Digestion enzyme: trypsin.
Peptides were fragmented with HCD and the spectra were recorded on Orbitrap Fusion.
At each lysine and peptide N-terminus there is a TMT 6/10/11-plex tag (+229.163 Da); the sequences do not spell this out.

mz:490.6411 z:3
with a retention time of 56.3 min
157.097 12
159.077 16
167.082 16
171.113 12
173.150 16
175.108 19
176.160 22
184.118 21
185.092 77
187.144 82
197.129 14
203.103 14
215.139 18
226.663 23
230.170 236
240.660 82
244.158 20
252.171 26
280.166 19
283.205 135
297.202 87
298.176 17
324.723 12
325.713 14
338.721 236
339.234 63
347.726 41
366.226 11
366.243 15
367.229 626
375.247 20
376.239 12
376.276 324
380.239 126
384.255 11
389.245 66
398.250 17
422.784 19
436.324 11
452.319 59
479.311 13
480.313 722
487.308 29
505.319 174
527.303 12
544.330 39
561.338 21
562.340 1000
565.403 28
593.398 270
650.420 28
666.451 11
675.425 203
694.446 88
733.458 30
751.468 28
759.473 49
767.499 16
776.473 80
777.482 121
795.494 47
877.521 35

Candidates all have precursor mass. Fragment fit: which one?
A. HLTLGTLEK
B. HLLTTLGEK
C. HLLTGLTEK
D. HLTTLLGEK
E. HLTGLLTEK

Option B.

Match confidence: 0.99
Peak labels: 171.113 is int LG, 175.108 is int TT-CO, 184.118 is b1++, 185.092 is int TT-H2O, 187.144 is int LT-CO, 197.129 is int LT-H2O, 203.103 is int TT, 215.139 is int LT, 230.170 is intact tag, 240.660 is b2++, 244.158 is y2-H2O++, 297.202 is b3++, 338.721 is b4-H2O++, 339.234 is a1, 347.726 is b4++, 367.229 is b1, 376.276 is y1, 389.245 is b5-H2O++, 398.250 is b5++, 452.319 is a2, 480.313 is b2, 487.308 is y2-H2O, 505.319 is y2, 544.330 is y3-H2O, 562.340 is y3, 565.403 is a3, 593.398 is b3, 666.451 is a4, 675.425 is y4, 694.446 is b4, 767.499 is a5, 776.473 is y5, 777.482 is b5-H2O, 795.494 is b5, 877.521 is y6